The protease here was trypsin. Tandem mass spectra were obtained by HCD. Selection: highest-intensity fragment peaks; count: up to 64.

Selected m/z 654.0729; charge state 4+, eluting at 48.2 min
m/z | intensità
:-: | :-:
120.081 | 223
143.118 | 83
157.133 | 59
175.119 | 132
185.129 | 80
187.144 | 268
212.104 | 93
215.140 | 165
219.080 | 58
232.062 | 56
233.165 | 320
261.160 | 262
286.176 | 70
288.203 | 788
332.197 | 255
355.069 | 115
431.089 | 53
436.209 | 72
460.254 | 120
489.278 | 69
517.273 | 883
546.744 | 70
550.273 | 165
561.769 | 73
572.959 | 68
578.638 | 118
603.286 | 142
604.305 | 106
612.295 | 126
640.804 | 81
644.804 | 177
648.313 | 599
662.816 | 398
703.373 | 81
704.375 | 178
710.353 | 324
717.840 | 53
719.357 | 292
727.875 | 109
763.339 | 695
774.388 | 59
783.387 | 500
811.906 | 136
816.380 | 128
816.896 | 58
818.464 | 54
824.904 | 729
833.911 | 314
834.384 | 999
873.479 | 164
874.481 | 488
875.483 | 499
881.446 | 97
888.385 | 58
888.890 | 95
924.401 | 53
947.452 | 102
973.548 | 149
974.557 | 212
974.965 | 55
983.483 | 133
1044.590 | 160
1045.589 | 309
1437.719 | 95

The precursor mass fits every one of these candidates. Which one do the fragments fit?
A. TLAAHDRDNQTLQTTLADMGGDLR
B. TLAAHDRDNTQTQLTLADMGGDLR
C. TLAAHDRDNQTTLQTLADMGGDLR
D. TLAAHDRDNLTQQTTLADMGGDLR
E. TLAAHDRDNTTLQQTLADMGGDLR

C

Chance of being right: 0.99
Identified fragments:
  834.384 y8
  517.273 y5
  288.203 y2
  824.904 b15-H2O²⁺
  763.339 y7
  648.313 y6
  783.387 b14²⁺
  662.816 b12²⁺
  710.353 b13-H2O²⁺
  833.911 b15²⁺
  719.357 b13²⁺
  187.144 a2
  215.140 b2
  603.286 b11-H2O²⁺
  983.483 b18²⁺
  175.119 y1
  612.295 b11²⁺
  460.254 y4
  947.452 y9
  881.446 b16-H2O²⁺
  1437.719 b13
  185.129 int LA
  561.769 b10²⁺
  286.176 b3
  774.388 b14-H2O²⁺
  157.133 int LA-CO
  974.965 b18-NH3²⁺